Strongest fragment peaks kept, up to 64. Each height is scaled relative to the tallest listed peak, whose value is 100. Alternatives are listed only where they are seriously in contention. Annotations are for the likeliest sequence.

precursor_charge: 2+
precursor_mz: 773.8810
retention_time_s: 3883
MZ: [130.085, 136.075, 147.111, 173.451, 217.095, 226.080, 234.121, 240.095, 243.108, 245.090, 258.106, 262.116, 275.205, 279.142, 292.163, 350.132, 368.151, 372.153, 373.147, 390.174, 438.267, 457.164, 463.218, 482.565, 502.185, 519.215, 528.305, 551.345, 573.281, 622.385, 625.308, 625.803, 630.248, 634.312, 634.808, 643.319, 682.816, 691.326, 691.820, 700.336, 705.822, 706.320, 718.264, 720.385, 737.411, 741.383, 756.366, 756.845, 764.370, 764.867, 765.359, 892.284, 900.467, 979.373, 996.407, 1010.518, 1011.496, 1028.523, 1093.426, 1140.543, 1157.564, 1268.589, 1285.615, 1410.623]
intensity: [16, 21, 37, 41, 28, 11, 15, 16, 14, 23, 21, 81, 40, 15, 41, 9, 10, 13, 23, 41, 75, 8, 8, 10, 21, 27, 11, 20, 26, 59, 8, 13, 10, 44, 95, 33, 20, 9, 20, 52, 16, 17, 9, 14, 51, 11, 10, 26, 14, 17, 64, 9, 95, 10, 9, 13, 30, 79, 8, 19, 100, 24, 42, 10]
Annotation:
147.111 y1 +K
275.205 y2 +K
438.267 y3 +Y
551.345 y4 +I
622.385 y5 +A
737.411 y6 +D
900.467 y7 +Y
1028.523 y8 +Q
1157.564 y9 +E
643.319 y10^2+ +Q
700.336 y11^2+ +N
262.116 b2 +FN
390.174 b3 +Q
519.215 b4 +E
130.085 y1-17
720.385 y6-17
1010.518 y8-18
1011.496 y8-17
1140.543 y9-17
634.312 y10-18^2+
634.808 y10-17^2+
245.090 b2-17
373.147 b3-17
502.185 b4-17
630.248 b5-17
979.373 b8-17
691.820 b11-18^2+
234.121 a2
764.867 precursor-18^2+
765.359 precursor-17^2+
240.095 internal QE-18
243.108 internal NQ
258.106 internal QE
292.163 internal YK
350.132 internal YDA
136.075 imm Y
Leading candidate: FNQEQYDAIYKK
Probability correct: 99%
PTMs: none; Chemical formula: C71H103N17O22; Calculated monoisotopic mass: 1545.7464 Da; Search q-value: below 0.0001; Protein: Uncharacterized protein (CLOSTASPAR_02729, C0D0E3); Protein positions: 36-47; Species: [Clostridium] asparagiforme; Neutral mass: 1545.747 Da; Stretches of unproven order: none

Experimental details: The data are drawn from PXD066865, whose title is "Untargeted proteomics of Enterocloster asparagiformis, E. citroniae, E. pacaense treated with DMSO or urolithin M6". Recorded for this sample: material: cell lysate; treatment: vehicle (DMSO); time: 4 h. The enzyme used for digestion was trypsin. MS used: Orbitrap Fusion.